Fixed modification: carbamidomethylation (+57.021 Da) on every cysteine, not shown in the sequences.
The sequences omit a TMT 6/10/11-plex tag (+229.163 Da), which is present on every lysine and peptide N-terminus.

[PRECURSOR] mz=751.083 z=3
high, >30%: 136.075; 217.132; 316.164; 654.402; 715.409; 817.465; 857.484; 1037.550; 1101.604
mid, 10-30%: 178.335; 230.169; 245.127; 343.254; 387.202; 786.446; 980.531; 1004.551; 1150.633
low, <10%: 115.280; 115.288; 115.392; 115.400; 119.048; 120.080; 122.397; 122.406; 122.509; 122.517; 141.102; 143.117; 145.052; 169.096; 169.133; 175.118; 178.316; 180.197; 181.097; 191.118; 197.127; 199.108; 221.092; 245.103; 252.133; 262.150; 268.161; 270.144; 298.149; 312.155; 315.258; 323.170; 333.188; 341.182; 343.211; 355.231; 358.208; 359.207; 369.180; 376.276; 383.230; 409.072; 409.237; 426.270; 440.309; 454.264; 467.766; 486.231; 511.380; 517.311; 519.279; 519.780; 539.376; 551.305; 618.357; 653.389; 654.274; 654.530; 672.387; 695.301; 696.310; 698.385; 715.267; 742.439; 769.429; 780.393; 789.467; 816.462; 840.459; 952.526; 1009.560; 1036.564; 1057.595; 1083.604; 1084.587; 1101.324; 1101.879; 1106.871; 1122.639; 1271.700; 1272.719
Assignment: LPVDYYGIPFAAPTALASR - confident
Modified residues: only the fixed ones; Elemental formula: C104[13C]4H164N23[15N]O28; Theoretical neutral mass: 2250.2251 Da; Bond coverage: 17 of 18; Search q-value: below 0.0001; Protein: Ubiquitin-associated protein 2 (UBAP2, Q5T6F2); Protein positions: 835-853
Marked peaks: 1101.604 [y11], 1037.550 [b7], 654.402 [b4], 715.409 [y7], 136.075 [Imm-Y], 817.465 [b5], 857.484 [y9], 316.164 [y3-NH3], 343.254 [b1], 786.446 [y8], 245.127 [y2-NH3], 1150.633 [b8], 1004.551 [y10], 980.531 [b6], 230.169 [intact tag], 387.202 [internal PFAA], 1122.639 [a8], 315.258 [a1], 120.080 [Imm-F], 539.376 [b3], 698.385 [y7-NH3], 175.118 [y1], 312.155 [internal PVD], 551.305 [y11²⁺], 1084.587 [y11-NH3], 618.357 [y6], 789.467 [a5], 454.264 [internal PTALA], 517.311 [y5], 1009.560 [a7], 252.133 [internal APT-H2O], 358.208 [y7²⁺], 221.092 [internal YG], 270.144 [internal APT], 262.150 [y2], 333.188 [y3], 440.309 [b2], 383.230 [internal PTAL], 1271.700 [y13], 511.380 [a3], 181.097 [internal PT-H2O], 840.459 [y9-NH3], 169.133 [internal PV-CO], 341.182 [internal AAPT], 199.108 [internal PT], 695.301 [internal PVDYYG], 197.127 [internal PV], 169.096 [internal AP], 141.102 [internal AP-CO]

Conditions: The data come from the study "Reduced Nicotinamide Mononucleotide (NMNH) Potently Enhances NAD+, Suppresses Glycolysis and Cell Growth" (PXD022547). The sample was obtained from Homo sapiens. Sample details: material: cultured cells. Digested with trypsin. The fragmentation method was HCD, and the measurements were made on Orbitrap Fusion Lumos.